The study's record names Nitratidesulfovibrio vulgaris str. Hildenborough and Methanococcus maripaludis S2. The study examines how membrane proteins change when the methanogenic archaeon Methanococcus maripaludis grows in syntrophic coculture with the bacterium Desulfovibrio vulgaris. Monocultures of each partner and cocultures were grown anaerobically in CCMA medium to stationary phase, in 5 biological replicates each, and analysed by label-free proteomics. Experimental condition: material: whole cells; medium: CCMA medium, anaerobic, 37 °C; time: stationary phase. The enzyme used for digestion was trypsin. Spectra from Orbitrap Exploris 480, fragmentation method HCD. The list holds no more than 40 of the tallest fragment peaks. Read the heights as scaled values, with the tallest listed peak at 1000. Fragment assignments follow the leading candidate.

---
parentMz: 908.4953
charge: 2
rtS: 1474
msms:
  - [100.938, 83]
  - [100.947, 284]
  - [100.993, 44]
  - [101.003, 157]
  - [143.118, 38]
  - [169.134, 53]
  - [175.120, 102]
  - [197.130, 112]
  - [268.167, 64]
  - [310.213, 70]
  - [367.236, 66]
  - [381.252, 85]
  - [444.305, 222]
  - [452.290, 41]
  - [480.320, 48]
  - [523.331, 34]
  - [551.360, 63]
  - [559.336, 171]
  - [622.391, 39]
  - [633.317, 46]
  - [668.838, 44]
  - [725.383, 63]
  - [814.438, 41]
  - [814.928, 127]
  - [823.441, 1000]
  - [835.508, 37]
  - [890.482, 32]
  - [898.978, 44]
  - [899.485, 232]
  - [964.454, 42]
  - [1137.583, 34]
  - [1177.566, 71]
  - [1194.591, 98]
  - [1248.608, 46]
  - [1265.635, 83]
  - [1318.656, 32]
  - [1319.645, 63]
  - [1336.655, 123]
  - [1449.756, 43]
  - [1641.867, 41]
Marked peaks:
m/z 175.120: y1
m/z 444.305: y3
m/z 559.336: y4
m/z 1137.583: y10
m/z 1194.591: y11
m/z 1265.635: y12
m/z 633.317: y12^2
m/z 1336.655: y13
m/z 668.838: y13^2
m/z 1449.756: y14
m/z 725.383: y14^2
m/z 823.441: y16^2
m/z 268.167: b3
m/z 367.236: b4
m/z 480.320: b5
m/z 551.360: b6
m/z 622.391: b7
m/z 835.508: b10
m/z 1641.867: b17
m/z 964.454: y8-17
m/z 1177.566: y11-17
m/z 1248.608: y12-17
m/z 1318.656: y13-18
m/z 1319.645: y13-17
m/z 814.438: y16-18^2
m/z 814.928: y16-17^2
m/z 143.118: a2
m/z 899.485: precursor-18^2
m/z 169.134: int VP-28
m/z 197.130: int VP
m/z 310.213: int PVI
m/z 381.252: int PVIA
m/z 452.290: int PVIAA
Candidate sequences:
1. AVPVIAAGGVYSGDDIRR 0.99
Modifications: none; Chemical formula: C79H130N24O25; Calculated monoisotopic mass: 1814.9639 Da; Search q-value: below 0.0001; Observed mass: 1814.976 Da; Order not shown by the fragments: A1-V2, G9-V10, Y11-D14, I16-R17